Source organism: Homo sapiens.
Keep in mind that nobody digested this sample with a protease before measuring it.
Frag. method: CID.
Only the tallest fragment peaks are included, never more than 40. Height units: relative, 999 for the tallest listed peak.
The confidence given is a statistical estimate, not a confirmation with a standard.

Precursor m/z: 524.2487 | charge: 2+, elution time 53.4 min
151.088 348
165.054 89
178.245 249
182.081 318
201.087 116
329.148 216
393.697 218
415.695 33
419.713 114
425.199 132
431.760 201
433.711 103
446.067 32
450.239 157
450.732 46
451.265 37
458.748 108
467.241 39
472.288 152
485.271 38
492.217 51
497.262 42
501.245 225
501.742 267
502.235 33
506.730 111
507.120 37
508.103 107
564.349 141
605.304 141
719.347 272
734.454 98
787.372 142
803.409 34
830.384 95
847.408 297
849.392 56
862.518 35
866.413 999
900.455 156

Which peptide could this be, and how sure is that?
  AEGPHINFY: confident, 99%

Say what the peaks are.
ion	m/z
y1	182.08
b2	201.09
y2	329.15
y7-NH3++	415.70
b8-NH3++	425.20
b8++	433.71
b5	492.22
b6	605.30
b7	719.35
y7-NH3	830.38
y7	847.41
b8-NH3	849.39
b8	866.41
Probable second peptide in the scan: SVQGIIIYR, charge 2, m/z 524.81; its peaks: y3 451.27, b5 485.27, y4 564.35, y6 734.45, y7 862.52